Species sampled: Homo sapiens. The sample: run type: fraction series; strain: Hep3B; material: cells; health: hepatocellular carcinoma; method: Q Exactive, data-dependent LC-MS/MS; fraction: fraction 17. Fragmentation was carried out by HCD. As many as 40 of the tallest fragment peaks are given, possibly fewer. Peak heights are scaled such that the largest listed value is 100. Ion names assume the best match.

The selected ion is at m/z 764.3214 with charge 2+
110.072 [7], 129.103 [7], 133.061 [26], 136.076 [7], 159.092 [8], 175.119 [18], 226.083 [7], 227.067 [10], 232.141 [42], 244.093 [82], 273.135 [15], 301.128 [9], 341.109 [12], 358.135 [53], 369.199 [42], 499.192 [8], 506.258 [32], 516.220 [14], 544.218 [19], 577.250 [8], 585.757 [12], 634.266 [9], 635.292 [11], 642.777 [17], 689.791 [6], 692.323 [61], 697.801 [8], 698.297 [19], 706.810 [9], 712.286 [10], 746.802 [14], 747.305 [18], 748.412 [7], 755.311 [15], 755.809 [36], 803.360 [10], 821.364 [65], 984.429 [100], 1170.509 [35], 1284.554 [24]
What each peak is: 110.072: immonium H; 136.076: immonium Y; 159.092: immonium W; 175.119: y1; 226.083: b2-H2O; 227.067: b2-NH3; 232.141: y2; 244.093: b2; 273.135: int. NW-CO; 301.128: int. NW; 341.109: b3-NH3; 358.135: b3; 369.199: y3; 506.258: y4; 516.220: a4; 544.218: b4; 577.250: y9-NH3++; 585.757: y9++; 634.266: y10-NH3++; 642.777: y10++; 692.323: y6; 697.801: y11-H2O++; 698.297: y11-NH3++; 706.810: y11++; 755.311: precursor-H2O++; 755.809: precursor-NH3++; 803.360: y7-H2O; 821.364: y7; 984.429: y8; 1170.509: y9; 1284.554: y10
Plausible peptides: {"DQNWYEGEHHGR": "99%"}
Chemical formula: C65H86N22O22
Monoisotopic mass: 1526.6287 Da
Precursor error: -0.3 ppm
Intensity explained: 88%
Order taken from the database: G7-E8